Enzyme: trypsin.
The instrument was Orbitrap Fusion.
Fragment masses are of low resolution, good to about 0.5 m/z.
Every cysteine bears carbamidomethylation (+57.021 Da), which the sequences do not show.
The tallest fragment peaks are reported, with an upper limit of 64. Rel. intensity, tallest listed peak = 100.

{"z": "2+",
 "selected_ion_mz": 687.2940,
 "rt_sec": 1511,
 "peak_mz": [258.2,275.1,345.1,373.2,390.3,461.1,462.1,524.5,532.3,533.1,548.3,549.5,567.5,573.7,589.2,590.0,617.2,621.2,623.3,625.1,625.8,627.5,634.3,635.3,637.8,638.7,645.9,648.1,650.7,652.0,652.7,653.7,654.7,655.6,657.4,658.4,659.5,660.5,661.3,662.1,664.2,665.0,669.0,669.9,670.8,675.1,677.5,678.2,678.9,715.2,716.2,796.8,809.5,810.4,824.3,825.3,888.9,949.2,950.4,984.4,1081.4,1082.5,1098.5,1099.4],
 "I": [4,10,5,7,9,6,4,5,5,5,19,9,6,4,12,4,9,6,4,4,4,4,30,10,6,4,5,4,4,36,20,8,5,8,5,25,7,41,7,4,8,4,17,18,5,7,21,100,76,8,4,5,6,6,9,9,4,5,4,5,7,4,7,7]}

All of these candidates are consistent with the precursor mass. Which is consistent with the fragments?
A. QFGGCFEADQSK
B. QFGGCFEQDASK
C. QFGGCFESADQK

QFGGCFESADQK, listed as C.

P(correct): 99%
Interpreted peaks:
- 275.1: y2
- 390.3: y3 or b4
- 532.3: b5-H2O
- 533.1: b5-NH3
- 548.3: y5
- 677.5: y6
- 678.2: prec-H2O++
- 824.3: y7
- 1098.5: y10
- 1099.4: b10